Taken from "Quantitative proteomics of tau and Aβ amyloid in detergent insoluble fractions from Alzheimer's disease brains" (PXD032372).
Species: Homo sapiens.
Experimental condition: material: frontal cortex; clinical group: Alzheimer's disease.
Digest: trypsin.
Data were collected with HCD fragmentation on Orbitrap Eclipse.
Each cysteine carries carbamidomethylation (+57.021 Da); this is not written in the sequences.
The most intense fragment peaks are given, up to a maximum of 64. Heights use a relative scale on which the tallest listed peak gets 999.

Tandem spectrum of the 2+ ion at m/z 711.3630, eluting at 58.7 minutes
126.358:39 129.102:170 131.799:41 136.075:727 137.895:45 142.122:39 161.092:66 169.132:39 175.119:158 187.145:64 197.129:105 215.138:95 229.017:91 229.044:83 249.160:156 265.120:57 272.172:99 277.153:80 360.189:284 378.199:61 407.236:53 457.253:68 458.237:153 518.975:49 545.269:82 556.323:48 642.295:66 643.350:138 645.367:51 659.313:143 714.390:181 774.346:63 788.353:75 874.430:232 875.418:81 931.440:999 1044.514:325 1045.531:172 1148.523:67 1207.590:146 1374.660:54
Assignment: LTYLGCASVNAPR - very high
Mods: only the fixed ones
Precursor mass error: -1.3 ppm
Matched intensity: 70%
Bonds covered: 10 of 12
From protein: Rab GTPase-activating protein 1 (RABGAP1, Q9Y3P9)
Position in protein: 150-162
Taxon: Homo sapiens
Observed mass: 1420.711 Da
Order not fixed by the main ion series: L1-T2, N10-A11
Ions assigned:
126.358 39 unknown
129.102 170 unknown
131.799 41 unknown
136.075 727 Imm-Y
137.895 45 unknown
142.122 39 unknown
161.092 66 unknown
169.132 39 unknown
175.119 158 y1
187.145 64 a2
197.129 105 b2-H2O
215.138 95 b2
229.017 91 unknown
229.044 83 unknown
249.160 156 internal YL-CO
265.120 57 internal TY
272.172 99 y2
277.153 80 internal YL
360.189 284 b3-H2O
378.199 61 b3
407.236 53 unknown
457.253 68 y4
458.237 153 unknown
518.975 49 unknown
545.269 82 unknown
556.323 48 y5
642.295 66 unknown
643.350 138 y6
645.367 51 unknown
659.313 143 unknown
714.390 181 y7
774.346 63 unknown
788.353 75 unknown
874.430 232 y8
875.418 81 unknown
931.440 999 y9
1044.514 325 y10
1045.531 172 unknown
1148.523 67 unknown
1207.590 146 y11
1374.660 54 unknown